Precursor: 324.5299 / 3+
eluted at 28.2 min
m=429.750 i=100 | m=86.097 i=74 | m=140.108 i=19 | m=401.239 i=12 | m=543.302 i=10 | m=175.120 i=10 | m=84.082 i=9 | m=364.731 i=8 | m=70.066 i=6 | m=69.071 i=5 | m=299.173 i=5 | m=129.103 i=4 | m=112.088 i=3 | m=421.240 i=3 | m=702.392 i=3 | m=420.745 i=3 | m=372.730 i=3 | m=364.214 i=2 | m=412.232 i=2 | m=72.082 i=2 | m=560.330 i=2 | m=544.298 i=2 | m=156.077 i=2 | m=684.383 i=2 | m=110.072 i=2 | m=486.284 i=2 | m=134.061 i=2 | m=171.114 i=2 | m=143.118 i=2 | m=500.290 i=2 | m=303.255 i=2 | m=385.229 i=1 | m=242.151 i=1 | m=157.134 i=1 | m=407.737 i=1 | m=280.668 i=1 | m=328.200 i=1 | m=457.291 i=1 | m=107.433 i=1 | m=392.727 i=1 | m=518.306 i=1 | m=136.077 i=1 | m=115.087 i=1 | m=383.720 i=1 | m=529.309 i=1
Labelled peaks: 175.120 (y1 +R); 560.330 (y5); 280.668 (y5²⁺); 372.730 (y6²⁺ +K(+56.03)); 401.239 (y7²⁺ +G); 429.750 (y8²⁺ +G); 171.114 (b2 +IG); 385.229 (y3-NH3); 486.284 (y4-NH3); 543.302 (y5-NH3); 364.214 (y6-NH3²⁺); 392.727 (y7-NH3²⁺); 420.745 (y8-H2O²⁺); 421.240 (y8-NH3²⁺); 143.118 (a2); 242.151 (int(GK(+56.03))); 299.173 (int(GGK(+56.03))); 86.097 (immonium L/I); 112.088 (immonium R-NH3)
Proposed peptides:
  IGGK(+56.03)GTARR | strong, 90%
Mods: propionylation on K4
Explained intensity: 74%
Cleavages seen: 5 of 8
Measured neutral mass: 970.568 Da
Order taken from the database: G5-R8

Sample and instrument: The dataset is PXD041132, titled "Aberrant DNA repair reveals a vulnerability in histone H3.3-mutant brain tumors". The sample under study is from Homo sapiens. Conditions of this sample: strain: U2OS; material: cells (histone gel bands from total extract). Digestion of the proteins employed trypsin. Fragmentation was carried out by HCD, with Q Exactive HF as the instrument.